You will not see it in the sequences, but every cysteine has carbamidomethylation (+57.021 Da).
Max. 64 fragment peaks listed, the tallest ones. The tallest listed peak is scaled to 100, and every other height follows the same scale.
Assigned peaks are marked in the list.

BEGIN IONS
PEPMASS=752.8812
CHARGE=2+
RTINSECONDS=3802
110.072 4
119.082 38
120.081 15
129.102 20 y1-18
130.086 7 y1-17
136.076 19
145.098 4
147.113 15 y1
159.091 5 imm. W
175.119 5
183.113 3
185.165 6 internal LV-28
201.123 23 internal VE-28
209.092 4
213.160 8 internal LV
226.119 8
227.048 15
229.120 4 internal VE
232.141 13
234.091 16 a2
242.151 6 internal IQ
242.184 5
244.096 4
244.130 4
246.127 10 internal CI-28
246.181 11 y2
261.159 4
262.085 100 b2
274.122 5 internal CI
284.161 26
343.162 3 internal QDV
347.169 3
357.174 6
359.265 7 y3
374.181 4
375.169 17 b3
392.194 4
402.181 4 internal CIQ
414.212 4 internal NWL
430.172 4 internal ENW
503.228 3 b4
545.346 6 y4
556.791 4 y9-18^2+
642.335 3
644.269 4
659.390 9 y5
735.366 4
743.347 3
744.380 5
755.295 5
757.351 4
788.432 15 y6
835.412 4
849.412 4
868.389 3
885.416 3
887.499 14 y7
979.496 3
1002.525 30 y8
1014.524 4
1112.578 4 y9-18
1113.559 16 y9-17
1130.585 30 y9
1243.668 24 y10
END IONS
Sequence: TCIQDVENWLVK
Certainty: good, 90%
Chemical formula: C66H105N17O21S
Monoisotopic mass: 1503.7392 Da
Mass error: +5.8 ppm
Explained intensity: 64%
Backbone bonds with an ion: 10 of 11
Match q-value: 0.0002
Protein's organism: Psylliodes chrysocephalus
Observed mass: 1503.748 Da

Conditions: Sample origin: Psylliodes chrysocephalus. Conditions of this sample: material: whole body, adult females (pool of 4). The protease here was trypsin. Peptides were fragmented with HCD and the spectra were recorded on Q Exactive.